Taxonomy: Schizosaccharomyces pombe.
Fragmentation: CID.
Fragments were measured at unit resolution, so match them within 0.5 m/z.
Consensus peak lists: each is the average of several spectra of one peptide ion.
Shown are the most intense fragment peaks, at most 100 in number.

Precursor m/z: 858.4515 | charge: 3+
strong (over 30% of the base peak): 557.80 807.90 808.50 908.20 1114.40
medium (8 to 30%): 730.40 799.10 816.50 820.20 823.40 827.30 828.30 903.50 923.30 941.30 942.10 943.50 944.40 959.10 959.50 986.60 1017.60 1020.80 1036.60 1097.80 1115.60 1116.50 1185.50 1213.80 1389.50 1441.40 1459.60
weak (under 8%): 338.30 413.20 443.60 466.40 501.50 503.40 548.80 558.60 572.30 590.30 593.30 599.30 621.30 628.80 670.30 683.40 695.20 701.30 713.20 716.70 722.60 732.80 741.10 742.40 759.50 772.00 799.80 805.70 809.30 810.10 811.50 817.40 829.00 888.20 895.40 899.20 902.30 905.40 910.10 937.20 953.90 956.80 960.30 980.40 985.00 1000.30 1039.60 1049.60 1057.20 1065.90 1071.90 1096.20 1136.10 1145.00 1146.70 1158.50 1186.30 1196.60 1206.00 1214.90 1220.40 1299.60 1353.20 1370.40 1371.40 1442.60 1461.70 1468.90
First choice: ATIDTWASLPNAFAPNSPFQALIK
Reliability: 90%
Molecular formula: C120H181N29O34
Bonds covered: 10 of 23
Residues whose order the peaks leave open: A1-T5, S8-L9, P10-F13, P18-F19, Q20-K24
Assignments:
y10^2 557.80
y5 572.30
b6-H2O 670.30
b14^2 730.40
y15-H2O^2 799.10
y15^2 807.90
y7 816.50
y7+i 817.40
y8 903.50
y17^2 908.20
b9-H2O 941.30
y18^2 943.50
b9 959.50
y9 1017.60
y19^2 1036.60
y10 1114.40
y10+i 1115.60
y11 1185.50
y11+i 1186.30
b14 1459.60